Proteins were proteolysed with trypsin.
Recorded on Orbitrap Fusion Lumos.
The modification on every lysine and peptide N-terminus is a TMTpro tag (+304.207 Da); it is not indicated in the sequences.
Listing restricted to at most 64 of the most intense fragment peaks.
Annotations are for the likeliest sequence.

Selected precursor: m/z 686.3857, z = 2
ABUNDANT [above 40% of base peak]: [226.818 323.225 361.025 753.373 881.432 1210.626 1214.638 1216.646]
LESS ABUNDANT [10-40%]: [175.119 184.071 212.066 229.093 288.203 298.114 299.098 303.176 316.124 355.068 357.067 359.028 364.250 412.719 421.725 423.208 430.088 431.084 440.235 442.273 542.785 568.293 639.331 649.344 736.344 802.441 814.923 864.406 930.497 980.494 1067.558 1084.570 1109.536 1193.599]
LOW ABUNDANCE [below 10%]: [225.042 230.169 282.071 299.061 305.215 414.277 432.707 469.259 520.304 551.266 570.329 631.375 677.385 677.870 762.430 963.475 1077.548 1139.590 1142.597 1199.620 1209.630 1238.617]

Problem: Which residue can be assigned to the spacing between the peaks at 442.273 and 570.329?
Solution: A residue mass of 128.059, that of glutamine (Q), matches the observed gap of 128.056.

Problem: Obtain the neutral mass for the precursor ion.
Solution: In daltons, 1370.757, from (m/z − 1.00728) × 2.

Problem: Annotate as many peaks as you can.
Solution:
175.12 → y1
288.20 → y2
305.22 → tag ion
412.72 → b5-H2O++
414.28 → a1
421.73 → b5++
442.27 → b1
469.26 → b6-H2O++
542.79 → b7++
570.33 → b2
631.38 → y5
677.39 → prec-H2O++
677.87 → prec-NH3++
802.44 → y7
930.50 → y8
1084.57 → b7

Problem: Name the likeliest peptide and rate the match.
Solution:
1) HQGNTIEIR - 0.99
Apparently also in the isolation window: NNSLSQEVQNAQHQR, 3+, precursor 686.35. Ions: y2 303.18, y3 440.24, y4 568.29, y5 639.33, y6 753.37, y7 881.43, y8 980.49, b7 1077.55, y9 1109.54